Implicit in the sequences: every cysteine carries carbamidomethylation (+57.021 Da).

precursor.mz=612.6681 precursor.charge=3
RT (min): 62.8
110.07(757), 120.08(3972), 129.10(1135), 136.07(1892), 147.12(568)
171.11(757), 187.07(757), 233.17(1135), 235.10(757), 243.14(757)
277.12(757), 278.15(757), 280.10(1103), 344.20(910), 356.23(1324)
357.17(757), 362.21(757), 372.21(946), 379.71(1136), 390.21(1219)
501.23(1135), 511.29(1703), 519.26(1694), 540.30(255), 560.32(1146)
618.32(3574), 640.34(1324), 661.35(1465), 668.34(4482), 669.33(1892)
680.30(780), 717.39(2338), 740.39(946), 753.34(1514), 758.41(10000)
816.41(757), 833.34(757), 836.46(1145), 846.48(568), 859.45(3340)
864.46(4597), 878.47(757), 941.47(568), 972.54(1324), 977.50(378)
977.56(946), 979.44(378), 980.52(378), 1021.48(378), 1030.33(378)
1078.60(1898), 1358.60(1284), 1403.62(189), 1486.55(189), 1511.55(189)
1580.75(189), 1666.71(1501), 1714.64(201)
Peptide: GGKFEVVFITPTGEQVK
Match probability: 99%
Chemical formula: C85H134N20O25 | Monoisotopic mass: 1834.9829 Da | Precursor error: -0.2 ppm | Observed mass: 1834.982 Da
Peak labels: y7 at 758.41 | b8 at 864.46 | imm(F) at 120.08 | b6 at 618.32 | y8 at 859.45 | b7 at 717.39 | b10 at 1078.60 | b5 at 519.26 | y6 at 661.35 | y3-H2O at 356.23 | y9 at 972.54 | b4 at 390.21 | a8 at 836.46 | y7++ at 379.71 | y1-H2O at 129.10 | b4-H2O at 372.21 | y7-H2O at 740.39 | b9 at 977.56 | int. FIT-H2O at 344.20 | b3 at 243.14 | int. FIT at 362.21 | y1 at 147.12

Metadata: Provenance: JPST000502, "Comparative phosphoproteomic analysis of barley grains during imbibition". The study asks how after-ripening, which reduces grain dormancy, changes phosphosignaling in barley embryos during water imbibition. Freshly harvested and after-ripened half-grains were imbibed for 0, 1, 3 and 10 h, and the phosphoproteomes of the dissected embryos were compared. Recorded for this sample: organism: Hordeum vulgare; strain: Golden Promise; material: embryo; extract: phosphopeptide enrichment (HAMMOC, titania). Enzyme used for proteolysis: trypsin. Spectra from TripleTOF 5600.